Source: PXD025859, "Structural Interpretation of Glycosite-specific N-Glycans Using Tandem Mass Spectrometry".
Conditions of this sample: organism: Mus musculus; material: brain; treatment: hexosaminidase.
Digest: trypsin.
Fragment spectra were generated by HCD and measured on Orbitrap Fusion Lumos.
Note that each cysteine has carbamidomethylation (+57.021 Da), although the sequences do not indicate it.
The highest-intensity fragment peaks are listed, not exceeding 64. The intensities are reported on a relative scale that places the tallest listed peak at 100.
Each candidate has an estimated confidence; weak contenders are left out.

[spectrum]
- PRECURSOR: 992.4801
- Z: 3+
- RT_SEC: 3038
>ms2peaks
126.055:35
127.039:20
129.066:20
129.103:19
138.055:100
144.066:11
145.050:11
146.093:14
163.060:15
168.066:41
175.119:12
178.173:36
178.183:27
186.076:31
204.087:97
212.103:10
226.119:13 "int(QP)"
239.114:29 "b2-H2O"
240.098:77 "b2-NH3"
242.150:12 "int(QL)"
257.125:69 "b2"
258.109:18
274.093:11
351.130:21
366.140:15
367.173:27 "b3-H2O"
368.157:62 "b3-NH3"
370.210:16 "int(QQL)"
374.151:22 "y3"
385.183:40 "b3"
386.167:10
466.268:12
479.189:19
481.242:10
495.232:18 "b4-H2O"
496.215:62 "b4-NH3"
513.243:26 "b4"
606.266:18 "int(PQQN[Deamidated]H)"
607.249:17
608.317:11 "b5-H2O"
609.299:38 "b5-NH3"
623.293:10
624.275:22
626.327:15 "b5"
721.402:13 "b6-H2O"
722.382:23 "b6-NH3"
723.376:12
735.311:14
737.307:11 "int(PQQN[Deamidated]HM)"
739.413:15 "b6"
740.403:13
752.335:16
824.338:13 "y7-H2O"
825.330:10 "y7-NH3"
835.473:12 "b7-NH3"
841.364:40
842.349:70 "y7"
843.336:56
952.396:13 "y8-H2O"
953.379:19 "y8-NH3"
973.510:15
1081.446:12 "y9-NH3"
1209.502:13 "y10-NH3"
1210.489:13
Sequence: QQQQLLIQQQQQQQQQQPQQN[Deamidated]HMS at M+1 - 0.35; else QQQQLLIQQQQQQ[Deamidated]QQQQPQQN[Deamidated]HMS - 0.05; else QQQQLLIQQ[Deamidated]QQQQQQQQPQQN[Deamidated]HMS - 0.05; else QQQQLLIQQQQQ[Deamidated]QQQQQPQQN[Deamidated]HMS - 0.05; else none of these - 0.50
Measured neutral mass: 2974.418 Da (M+1 peak)